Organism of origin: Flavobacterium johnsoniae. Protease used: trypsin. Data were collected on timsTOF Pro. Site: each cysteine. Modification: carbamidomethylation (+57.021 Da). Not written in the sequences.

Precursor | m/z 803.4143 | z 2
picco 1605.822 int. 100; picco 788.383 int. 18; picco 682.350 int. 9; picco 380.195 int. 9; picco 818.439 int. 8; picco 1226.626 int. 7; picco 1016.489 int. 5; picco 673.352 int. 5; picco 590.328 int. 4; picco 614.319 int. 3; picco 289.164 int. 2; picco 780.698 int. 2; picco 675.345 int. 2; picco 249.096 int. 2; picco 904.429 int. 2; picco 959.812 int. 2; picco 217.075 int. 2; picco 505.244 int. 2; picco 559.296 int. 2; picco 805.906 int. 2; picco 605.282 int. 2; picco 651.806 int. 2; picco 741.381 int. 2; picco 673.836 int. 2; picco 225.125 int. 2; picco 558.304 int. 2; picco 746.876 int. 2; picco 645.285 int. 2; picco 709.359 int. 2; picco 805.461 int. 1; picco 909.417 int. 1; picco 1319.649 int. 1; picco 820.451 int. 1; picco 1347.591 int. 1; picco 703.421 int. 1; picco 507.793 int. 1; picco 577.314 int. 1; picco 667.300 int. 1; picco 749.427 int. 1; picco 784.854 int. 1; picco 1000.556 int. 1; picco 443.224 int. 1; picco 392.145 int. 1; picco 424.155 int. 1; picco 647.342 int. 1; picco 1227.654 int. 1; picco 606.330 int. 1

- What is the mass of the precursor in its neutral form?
  Computed: 1604.814 Da. Method: (m/z − 1.00728) × 2.

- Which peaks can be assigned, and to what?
  1605.822 [parent], 788.383 [y7], 682.350 [y12^2], 380.195 [b3], 818.439 [b7], 1226.626 [y11], 1016.489 [y9], 673.352 [y12-H2O^2], 590.328 [b5], 289.164 [y2], 505.244 [y4], 673.836 [y12-NH3^2], 225.125 [b2-H2O], 746.876 [y13^2], 703.421 [b6]

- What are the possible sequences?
  IEHPILDPSVTDNR (99%)

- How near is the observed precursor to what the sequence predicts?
  Calculation gives m/z 803.4152, hence an error of -1.1 ppm.

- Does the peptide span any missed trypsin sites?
  The peptide contains none.